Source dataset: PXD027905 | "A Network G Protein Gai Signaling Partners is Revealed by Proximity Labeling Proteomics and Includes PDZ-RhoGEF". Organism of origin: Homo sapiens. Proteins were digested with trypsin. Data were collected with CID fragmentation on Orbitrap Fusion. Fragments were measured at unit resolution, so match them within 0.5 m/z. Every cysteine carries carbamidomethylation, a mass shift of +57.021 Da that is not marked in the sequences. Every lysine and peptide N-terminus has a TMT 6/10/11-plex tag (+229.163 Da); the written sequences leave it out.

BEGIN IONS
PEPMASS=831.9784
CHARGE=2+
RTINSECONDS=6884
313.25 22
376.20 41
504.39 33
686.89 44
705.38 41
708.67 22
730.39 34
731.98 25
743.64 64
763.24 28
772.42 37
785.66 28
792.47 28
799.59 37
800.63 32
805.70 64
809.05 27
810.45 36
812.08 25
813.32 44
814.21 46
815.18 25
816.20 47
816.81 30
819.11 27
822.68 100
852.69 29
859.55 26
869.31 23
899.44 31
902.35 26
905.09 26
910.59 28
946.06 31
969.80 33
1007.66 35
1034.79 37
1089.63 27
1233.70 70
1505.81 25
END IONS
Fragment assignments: precursor-H2O++ 822.68, y1 376.20, y4 705.38, b4 730.39, b5 859.55
Peptide: QQMIEVEISK - probable
Elemental formula: C67[13C]8H129N15[15N]2O22S; Monoisotopic mass: 1661.9428 Da; Bonds covered: 4 of 9; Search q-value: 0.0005; Source protein: Microtubule cross-linking factor 1 (MTCL1, Q9Y4B5); Protein's organism: Homo sapiens; Order taken from the database: Q1-I4, E7-S9